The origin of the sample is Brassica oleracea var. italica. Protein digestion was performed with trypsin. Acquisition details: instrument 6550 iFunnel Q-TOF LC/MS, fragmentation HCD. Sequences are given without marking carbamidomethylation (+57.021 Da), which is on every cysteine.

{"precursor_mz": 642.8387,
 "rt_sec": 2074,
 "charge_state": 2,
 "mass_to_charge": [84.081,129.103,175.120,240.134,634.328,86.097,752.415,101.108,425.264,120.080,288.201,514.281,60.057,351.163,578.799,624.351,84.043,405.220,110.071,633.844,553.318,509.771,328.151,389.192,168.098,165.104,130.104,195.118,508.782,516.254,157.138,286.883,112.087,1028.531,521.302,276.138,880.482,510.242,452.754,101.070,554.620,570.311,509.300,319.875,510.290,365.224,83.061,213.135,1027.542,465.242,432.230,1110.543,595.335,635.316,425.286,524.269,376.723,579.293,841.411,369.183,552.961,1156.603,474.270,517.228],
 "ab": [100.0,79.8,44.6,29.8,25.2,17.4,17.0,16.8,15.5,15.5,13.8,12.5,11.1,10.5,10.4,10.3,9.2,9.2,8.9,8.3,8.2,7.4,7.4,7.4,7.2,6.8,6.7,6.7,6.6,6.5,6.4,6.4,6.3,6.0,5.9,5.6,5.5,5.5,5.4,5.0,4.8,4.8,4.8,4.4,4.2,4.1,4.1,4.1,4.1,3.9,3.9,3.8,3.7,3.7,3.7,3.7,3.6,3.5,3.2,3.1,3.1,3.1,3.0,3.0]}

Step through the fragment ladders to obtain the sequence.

Precursor m/z 642.8387 at 2+ works out to 1283.663 Da neutral mass.

y series (read from the C-terminus; start 19.018, water plus a proton):
y1 175.120: +156.102 = R
y2 288.201: +113.081 = L/I
y3 425.264: +137.063 = H
y4 553.318: +128.054 = Q
y5 624.351: +71.033 = A
y6 752.415: +128.064 = Q
y7 880.482: +128.067 = Q
y8 1027.542: +147.060 = F
y9 1156.603: +129.061 = E
The whole peptide (MH+) lies 128.07 above the last y ion, matching K

The matched peptide is KEFQQAQHLR, calculated mass 1283.673 Da. The ladders do not distinguish L from I.

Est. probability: 99%
Identified fragments:
mz,ion
175.120,y1
288.201,y2
425.264,y3
553.318,y4
624.351,y5
752.415,y6
880.482,y7
1027.542,y8
514.281,y8²⁺
1156.603,y9
578.799,y9²⁺
405.220,b3
432.230,y7-NH3²⁺
240.134,b2-H2O
516.254,b4-NH3
101.108,a1
633.844,precursor-H2O²⁺
634.328,precursor-NH3²⁺
84.043,immonium E-H2O
84.081,immonium K-NH3
86.097,immonium L/I
101.070,immonium Q
110.071,immonium H
112.087,immonium R-NH3
120.080,immonium F